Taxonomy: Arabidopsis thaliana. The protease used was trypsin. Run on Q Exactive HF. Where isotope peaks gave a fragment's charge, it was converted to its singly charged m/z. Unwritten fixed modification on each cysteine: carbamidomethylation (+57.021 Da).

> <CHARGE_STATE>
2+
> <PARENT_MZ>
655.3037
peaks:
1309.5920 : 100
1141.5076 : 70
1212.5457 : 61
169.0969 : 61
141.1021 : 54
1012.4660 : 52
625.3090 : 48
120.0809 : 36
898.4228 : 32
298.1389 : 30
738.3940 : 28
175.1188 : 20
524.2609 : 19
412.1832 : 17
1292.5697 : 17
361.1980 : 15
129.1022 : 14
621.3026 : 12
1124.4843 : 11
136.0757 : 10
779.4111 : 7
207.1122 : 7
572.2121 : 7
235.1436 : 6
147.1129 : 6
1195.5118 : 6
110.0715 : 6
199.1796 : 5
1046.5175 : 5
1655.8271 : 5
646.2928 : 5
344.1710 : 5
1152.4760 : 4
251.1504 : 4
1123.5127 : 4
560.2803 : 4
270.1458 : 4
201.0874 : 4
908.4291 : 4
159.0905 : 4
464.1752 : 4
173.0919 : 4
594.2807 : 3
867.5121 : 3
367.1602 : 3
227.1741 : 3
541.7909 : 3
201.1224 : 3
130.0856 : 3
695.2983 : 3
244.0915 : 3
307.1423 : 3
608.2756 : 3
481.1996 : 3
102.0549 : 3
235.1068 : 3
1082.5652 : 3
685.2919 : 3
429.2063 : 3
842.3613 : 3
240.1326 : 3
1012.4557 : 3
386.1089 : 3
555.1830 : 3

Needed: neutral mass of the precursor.
In daltons, 1308.593, from (m/z − 1.00728) × 2.

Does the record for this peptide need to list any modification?
None.

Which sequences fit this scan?
PAENCITYWR 99%

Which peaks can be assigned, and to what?
102.0549 -> imm. E; 136.0757 -> imm. Y; 141.1021 -> a2; 159.0905 -> imm. W; 169.0969 -> b2; 173.0919 -> int. AE-28; 175.1188 -> y1; 201.0874 -> int. AE; 244.0915 -> int. EN; 270.1458 -> a3; 298.1389 -> b3; 344.1710 -> y2-17; 361.1980 -> y2; 412.1832 -> b4; 524.2609 -> y3; 555.1830 -> b5-17; 572.2121 -> b5; 625.3090 -> y4; 646.2928 -> precursor-18^2; 685.2919 -> b6; 738.3940 -> y5; 898.4228 -> y6; 1012.4660 -> y7; 1124.4843 -> y8-17; 1141.5076 -> y8; 1195.5118 -> y9-17; 1212.5457 -> y9; 1309.5920 -> precursor

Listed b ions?
b2, b3, b4, b5 and b6.

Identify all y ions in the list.
y1, y2, y3, y4, y5, y6, y7, y8 and y9.

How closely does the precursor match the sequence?
The calculated value is m/z 655.3033, and the resulting error is +0.6 ppm.

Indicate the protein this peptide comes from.
Probable transcriptional regulator SLK1 (SLK1, Q0WVM7), residues 204 to 213 (not unique: other genes encoding it, 6).